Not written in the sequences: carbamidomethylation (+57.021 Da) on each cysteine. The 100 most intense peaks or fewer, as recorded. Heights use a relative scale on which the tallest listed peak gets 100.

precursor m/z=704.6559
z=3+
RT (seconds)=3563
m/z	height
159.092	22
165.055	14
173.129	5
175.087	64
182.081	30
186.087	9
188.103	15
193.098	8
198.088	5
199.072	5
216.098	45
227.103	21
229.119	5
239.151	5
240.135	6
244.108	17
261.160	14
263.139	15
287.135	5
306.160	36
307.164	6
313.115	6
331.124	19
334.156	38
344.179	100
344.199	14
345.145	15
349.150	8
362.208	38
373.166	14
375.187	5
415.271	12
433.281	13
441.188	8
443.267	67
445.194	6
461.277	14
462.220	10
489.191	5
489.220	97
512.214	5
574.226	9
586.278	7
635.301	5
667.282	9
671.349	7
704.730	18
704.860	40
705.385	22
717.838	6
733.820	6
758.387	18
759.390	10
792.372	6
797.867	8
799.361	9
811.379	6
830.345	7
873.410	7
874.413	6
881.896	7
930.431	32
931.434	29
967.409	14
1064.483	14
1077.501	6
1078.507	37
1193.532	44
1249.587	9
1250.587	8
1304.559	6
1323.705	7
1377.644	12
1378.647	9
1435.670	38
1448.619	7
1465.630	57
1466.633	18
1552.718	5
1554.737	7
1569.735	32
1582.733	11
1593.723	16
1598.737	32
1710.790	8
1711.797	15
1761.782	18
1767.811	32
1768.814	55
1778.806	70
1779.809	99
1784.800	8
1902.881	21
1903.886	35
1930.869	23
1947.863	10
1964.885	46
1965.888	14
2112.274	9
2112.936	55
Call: FWGQKPWSQHYHQGYY (confidence 99%)
PTMs: none
Precursor error: +1.0 ppm
Protein match: Heterogeneous nuclear ribonucleoprotein U (HNRNPU, Q00839)
Neutral mass: 2110.946 Da
Order not fixed by the main ion series: G3-Q4, P6-Q9
Labelled peaks:
- y14 13C, 1779.809
- y14, 1778.806
- y11, 1465.630
- b14 13C, 1768.814
- y15, 1964.885
- b2, 334.156
- a2, 306.160
- a15 13C, 1903.886
- b14, 1767.811
- y1, 182.081
- b15, 1930.869
- immonium W, 159.092
- a15, 1902.881
- y11 13C, 1466.633
- y14-NH3, 1761.782
- y12, 1593.723
- b13 13C, 1711.797
- y2, 345.145
- y7, 967.409
- b3-H2O, 373.166
- y15 13C, 1965.888
- b12, 1582.733
- y15-NH3, 1947.863
- y5, 667.282
- b13, 1710.790
- int QGY, 349.150
- a12, 1554.737
- y6, 830.345
- a2 13C, 307.164
- y4-H2O, 512.214

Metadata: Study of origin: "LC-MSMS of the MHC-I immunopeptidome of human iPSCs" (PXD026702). This one is from Homo sapiens. Protease: none. For these measurements the instrument was Q Exactive HF.